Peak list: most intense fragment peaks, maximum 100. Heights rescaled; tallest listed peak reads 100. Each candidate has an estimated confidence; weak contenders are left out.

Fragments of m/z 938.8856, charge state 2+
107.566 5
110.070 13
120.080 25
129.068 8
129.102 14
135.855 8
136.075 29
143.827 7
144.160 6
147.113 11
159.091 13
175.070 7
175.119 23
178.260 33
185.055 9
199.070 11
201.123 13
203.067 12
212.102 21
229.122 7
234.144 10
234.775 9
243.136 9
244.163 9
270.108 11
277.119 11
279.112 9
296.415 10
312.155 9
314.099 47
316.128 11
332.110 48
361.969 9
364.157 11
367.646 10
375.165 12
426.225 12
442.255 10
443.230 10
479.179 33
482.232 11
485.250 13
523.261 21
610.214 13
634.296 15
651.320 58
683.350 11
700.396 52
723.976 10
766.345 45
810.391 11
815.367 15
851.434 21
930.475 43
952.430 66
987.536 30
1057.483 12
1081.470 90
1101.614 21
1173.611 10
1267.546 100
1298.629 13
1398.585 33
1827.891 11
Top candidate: DSEFMWEWDQGYQR - high
Molecular formula: C84H109N21O27S
Monoisotopic mass: 1875.7522 Da
Error: +2.3 ppm
Matched intensity: 55%
Cleavages seen: 10 of 13
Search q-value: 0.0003
Order not shown by the fragments: D1-S2, G11-Q13
Fragment annotation:
175.12 → y1
523.26 → y4
651.32 → y5
766.35 → y6
952.43 → y7
1081.47 → y8
1267.55 → y9
1398.59 → y10
203.07 → b2
332.11 → b3
479.18 → b4
610.21 → b5
634.30 → y5-NH3
185.06 → b2-H2O
314.10 → b3-H2O
175.07 → a2
277.12 → int. EF
316.13 → int. WE
120.08 → imm. F
136.08 → imm. Y
159.09 → imm. W

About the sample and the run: Sample details: organism: Saccharomyces cerevisiae. Proteolysis: trypsin. The fragmentation method was HCD.